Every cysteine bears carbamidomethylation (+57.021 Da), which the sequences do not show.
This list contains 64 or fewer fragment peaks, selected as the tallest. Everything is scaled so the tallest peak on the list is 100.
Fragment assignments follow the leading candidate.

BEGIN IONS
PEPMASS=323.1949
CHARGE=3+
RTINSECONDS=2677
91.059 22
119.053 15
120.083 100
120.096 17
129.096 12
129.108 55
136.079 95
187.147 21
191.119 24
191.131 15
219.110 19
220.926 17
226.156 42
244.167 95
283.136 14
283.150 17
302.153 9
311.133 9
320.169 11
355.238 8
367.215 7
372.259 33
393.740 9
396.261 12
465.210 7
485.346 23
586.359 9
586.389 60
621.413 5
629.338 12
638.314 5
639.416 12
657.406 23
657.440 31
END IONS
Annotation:
244.167: y2 +PK
372.259: y3 +K
485.346: y4 +L
586.389: y5 +T
657.440: y6 +A
311.133: b2 +YF
226.156: y2-H2O
355.238: y3-NH3
639.416: y6-H2O
393.740: y7-H2O^2+
465.210: b4-H2O
120.083: F immonium
Best hit: YFATLKPK (prob. 99%)
Precursor error: +9.3 ppm; Intensity explained: 50%; Bonds covered: 5 of 7; Measured neutral mass: 966.563 Da; Residues the ladder does not order: Y1-F2, P7-K8

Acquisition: Conditions of this sample: organism: Helicobacter pylori. Proteins were subjected to digestion with trypsin.